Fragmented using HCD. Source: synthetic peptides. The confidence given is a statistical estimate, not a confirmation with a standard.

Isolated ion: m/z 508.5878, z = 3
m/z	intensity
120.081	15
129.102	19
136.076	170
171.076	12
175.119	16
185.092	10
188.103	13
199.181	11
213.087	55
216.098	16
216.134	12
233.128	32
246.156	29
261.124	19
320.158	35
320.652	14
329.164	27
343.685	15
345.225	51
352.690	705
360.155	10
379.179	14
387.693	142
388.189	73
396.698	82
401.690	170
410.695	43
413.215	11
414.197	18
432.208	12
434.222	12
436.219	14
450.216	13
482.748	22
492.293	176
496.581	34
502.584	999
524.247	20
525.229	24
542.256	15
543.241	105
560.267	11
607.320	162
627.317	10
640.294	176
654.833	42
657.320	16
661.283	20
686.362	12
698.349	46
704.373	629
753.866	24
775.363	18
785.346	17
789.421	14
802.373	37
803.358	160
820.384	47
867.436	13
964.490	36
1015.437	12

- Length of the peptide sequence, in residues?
  A total of 13 residues.

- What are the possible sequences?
  QSSKEPYPDFVAR
Conf.: almost certain

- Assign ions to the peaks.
  - 120.081: imm(F)
- 136.076: imm(Y)
- 175.119: y1
- 185.092: internal-PD-CO
- 188.103: a2
- 213.087: internal-PD
- 216.098: b2
- 216.134: internal-SK
- 233.128: internal-PY-CO
- 246.156: y2
- 261.124: internal-PY
- 320.158: b6-H2O^2
- 320.652: b6-NH3^2
- 329.164: b6^2
- 343.685: y6-H2O^2
- 345.225: y3
- 352.690: y6^2
- 360.155: internal-PDF
- 401.690: b7-H2O^2
- 410.695: b7^2
- 413.215: b4-H2O
- 414.197: b4-NH3
- 432.208: internal-SSKE
- 434.222: y7^2
- 450.216: b8-H2O^2
- 482.748: y8^2
- 492.293: y4
- 502.584: precursor-H2O^3
- 542.256: b5-H2O
- 543.241: b5-NH3
- 560.267: b5
- 607.320: y5
- 640.294: b6-NH3
- 654.833: y11^2
- 657.320: b6
- 686.362: y6-H2O
- 698.349: y12^2
- 704.373: y6
- 802.373: b7-H2O
- 803.358: b7-NH3
- 820.384: b7
- 867.436: y7
- 964.490: y8
- 1015.437: b9-NH3

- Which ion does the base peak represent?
  m/z 502.584: precursor-H2O^3, the whole peptide after loss of water.

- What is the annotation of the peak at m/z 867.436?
  What appears at m/z 867.436 is y7, namely the last 7 residues (YPDFVAR), charge 1+.

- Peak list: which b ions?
  b2, b5, b6 and b7.